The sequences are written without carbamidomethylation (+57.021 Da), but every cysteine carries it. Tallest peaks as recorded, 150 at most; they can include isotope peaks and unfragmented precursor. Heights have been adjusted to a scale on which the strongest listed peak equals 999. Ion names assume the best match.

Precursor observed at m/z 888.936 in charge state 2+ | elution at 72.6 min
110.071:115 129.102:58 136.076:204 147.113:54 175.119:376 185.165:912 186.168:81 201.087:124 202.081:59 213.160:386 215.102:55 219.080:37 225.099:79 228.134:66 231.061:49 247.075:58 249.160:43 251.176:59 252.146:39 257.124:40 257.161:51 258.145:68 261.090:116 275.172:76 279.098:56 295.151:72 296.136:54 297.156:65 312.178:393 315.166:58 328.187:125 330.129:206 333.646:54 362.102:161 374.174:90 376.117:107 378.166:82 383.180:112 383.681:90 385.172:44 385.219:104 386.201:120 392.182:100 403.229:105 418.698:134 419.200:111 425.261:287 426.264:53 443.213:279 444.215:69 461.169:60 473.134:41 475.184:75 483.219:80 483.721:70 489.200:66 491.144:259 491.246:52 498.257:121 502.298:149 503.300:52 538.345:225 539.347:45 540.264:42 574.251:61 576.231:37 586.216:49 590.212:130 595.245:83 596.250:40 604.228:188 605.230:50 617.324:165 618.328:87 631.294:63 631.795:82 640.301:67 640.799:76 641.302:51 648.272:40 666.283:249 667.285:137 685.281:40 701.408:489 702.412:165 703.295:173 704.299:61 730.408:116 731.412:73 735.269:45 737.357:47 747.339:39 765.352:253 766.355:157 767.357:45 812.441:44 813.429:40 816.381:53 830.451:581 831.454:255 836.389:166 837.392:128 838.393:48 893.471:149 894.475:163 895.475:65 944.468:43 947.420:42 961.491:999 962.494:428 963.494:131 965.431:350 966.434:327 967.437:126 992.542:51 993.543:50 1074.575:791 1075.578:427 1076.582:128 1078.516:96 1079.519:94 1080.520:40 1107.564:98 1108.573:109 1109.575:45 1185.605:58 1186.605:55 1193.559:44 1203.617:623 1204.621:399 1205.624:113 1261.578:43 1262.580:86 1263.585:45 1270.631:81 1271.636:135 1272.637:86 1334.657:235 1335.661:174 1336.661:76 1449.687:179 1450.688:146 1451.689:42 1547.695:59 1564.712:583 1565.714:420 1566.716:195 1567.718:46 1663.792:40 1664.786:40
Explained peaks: y1 +R at 175.119, y2 +H at 312.178, y3 +I at 425.261, y4 +L at 538.345, y5 +Y at 701.408, y6 +E at 830.451, y7 +M at 961.491, y8 +L at 1074.575, y9 +E at 1203.617, y10 +M at 1334.657, y11 +D at 1449.687, y12 +D at 1564.712, y13 +V at 1663.792, b2 +IV at 213.160, b3 +D at 328.187, b4 +D at 443.213, b5 +M at 574.251, b6 +E at 703.295, b7 +L at 816.381, b8 +M at 947.420, y2-NH3 at 295.151, y6-H2O at 812.441, y6-NH3 at 813.429, y7-NH3 at 944.468, y9-H2O at 1185.605, y12-NH3 at 1547.695, b6-H2O at 685.281, a2 at 185.165, int VD at 215.102, int DM-CO at 219.080, int DD at 231.061, int DM at 247.075, int ME at 261.090, int VDD at 330.129, int DDM at 362.102, int MEL at 374.174, int DME at 376.117, int VDDM at 461.169, int DMEL at 489.200, int DDME at 491.144, imm. H at 110.071, imm. Y at 136.076, a2+i at 186.168, y3+i at 426.264, b4+i at 444.215, y4+i at 539.347, y5+i at 702.412, b6+i at 704.299, y6+i at 831.454, y7+i at 962.494, y7+2i at 963.494, y8+i at 1075.578, y8+2i at 1076.582, y9-H2O+i at 1186.605, y9+i at 1204.621, y9+2i at 1205.624, y10+i at 1335.661, y10+2i at 1336.661, y11+i at 1450.688, y11+2i at 1451.689, y12+i at 1565.714, y12+2i at 1566.716, y12+3i at 1567.718, y13+i at 1664.786
Possible peptides: {"IVDDMELMEYLIHR": "99%"}
Modifications: none
Formula: C78H125N19O24S2
Calculated mass: 1775.8586 Da
Cleavages seen: 13 of 13
Observed mass: 1775.857 Da
Residues whose order the peaks leave open: none

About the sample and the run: Digestion: trypsin. The peptide ions were fragmented by HCD; the mass spectrometer was Orbitrap Exploris 480.